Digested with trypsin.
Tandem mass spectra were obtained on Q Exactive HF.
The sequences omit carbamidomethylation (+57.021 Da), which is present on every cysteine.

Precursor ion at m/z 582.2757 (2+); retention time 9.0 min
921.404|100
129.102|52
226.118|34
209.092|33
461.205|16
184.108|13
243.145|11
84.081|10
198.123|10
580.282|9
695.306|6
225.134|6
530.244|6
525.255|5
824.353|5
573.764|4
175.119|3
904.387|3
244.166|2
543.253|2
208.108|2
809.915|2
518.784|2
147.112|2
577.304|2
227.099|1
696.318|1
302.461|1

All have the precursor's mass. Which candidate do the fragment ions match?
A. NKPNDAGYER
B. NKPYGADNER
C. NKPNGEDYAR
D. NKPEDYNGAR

D fits best. Matched b and y fragment ions: 6 for A, 6 for B, 6 for C and 8 for D.

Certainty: 0.99
Peak annotations: K-NH3 immonium = 84.081, y1 = 175.119, b2-H2O = 225.134, b2-NH3 = 226.118, b2 = 243.145, y8++ = 461.205, y9++ = 525.255, prec-NH3++ = 573.764, y5 = 580.282, y6 = 695.306, y7 = 824.353, y8-NH3 = 904.387, y8 = 921.404